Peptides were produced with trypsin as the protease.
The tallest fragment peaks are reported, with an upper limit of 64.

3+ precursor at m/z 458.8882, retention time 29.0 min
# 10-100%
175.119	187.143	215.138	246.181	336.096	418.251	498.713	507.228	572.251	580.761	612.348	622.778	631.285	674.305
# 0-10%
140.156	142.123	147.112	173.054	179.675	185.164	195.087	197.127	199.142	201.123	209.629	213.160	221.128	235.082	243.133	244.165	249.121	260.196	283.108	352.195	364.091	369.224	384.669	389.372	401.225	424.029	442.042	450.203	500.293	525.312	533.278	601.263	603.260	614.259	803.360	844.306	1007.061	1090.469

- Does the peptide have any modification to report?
  No, none to report.

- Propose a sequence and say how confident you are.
  ITFNNHDDSRR 99%

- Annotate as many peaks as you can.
  y1 = 175.119 | a2 = 187.143 | b2-H2O = 197.127 | y3++ = 209.629 | b2 = 215.138 | internal TF-CO = 221.128 | internal TF = 249.121 | y6-NH3++ = 384.669 | y3-NH3 = 401.225 | y3 = 418.251 | y7++ = 450.203 | y8-NH3++ = 498.713 | y8++ = 507.228 | y4 = 533.278 | y9-NH3++ = 572.251 | y9++ = 580.761 | y10-NH3++ = 622.778 | y10++ = 631.285

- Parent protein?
  Eukaryotic translation initiation factor isoform 4E (EIF(ISO)4E, O04663), residues 183 to 193.

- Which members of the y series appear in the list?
  y1, y3, y4, y7, y8, y9 and y10.